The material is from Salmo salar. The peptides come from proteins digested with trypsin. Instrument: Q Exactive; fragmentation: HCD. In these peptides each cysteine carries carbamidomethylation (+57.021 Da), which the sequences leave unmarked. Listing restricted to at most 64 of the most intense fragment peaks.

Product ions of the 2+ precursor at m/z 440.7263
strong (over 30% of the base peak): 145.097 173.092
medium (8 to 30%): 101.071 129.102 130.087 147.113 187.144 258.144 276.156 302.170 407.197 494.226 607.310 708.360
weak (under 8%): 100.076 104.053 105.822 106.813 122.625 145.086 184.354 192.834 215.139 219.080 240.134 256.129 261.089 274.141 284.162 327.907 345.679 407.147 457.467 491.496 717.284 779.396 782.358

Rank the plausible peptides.
TATLSMEK
Assignment confidence: firm, 99%

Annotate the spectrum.
147.11 [y_1], 276.16 [y_2], 407.20 [y_3], 494.23 [y_4], 607.31 [y_5], 708.36 [y_6], 779.40 [y_7], 173.09 [b_2], 274.14 [b_3], 129.10 [y_1-H2O], 130.09 [y_1-NH3], 258.14 [y_2-H2O], 345.68 [y_6-H2O++], 256.13 [b_3-H2O], 145.10 [a_2], 187.14 [int(TL-CO)], 215.14 [int(TL)], 219.08 [int(SM)], 261.09 [int(ME)], 284.16 [int(TLS-H2O)], 302.17 [int(TLS)], 104.05 [imm M]